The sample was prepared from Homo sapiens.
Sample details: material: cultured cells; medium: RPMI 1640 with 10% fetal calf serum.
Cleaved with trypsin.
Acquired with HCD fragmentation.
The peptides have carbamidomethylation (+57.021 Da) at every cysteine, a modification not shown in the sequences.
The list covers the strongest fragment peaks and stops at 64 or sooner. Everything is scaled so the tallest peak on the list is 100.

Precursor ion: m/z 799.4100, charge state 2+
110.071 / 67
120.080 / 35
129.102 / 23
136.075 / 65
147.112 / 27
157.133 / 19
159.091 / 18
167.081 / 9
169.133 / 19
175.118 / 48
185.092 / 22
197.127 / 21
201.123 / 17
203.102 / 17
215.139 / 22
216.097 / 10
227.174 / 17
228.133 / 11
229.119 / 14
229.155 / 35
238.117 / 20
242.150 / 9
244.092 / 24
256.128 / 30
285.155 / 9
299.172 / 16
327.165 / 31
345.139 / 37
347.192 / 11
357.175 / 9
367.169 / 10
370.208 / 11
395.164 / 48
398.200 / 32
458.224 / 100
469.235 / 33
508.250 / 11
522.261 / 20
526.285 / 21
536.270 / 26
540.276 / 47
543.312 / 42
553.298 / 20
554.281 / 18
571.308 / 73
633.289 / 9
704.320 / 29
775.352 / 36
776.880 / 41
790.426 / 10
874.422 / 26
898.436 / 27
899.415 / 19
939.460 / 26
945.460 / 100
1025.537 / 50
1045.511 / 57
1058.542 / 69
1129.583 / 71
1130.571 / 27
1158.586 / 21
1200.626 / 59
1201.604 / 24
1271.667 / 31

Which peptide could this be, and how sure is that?
- PSAAAAAIAVAAAEEER (99%)

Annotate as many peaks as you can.
b2-H2O 167.081
y1 175.118
b2 185.092
a3 228.133
b3-H2O 238.117
AVA internal 242.150
b3 256.128
AAAA internal 285.155
a4 299.172
b4 327.165
a5 370.208
b5 398.200
b6 469.235
b7-H2O 522.261
b7 540.276
y5 633.289
y6 704.320
y7 775.352
y8 874.422
y9 945.460
y10 1058.542
y11 1129.583
y12 1200.626
y13 1271.667

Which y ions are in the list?
y1, y5, y6, y7, y8, y9, y10, y11, y12 and y13.

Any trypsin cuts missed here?
None.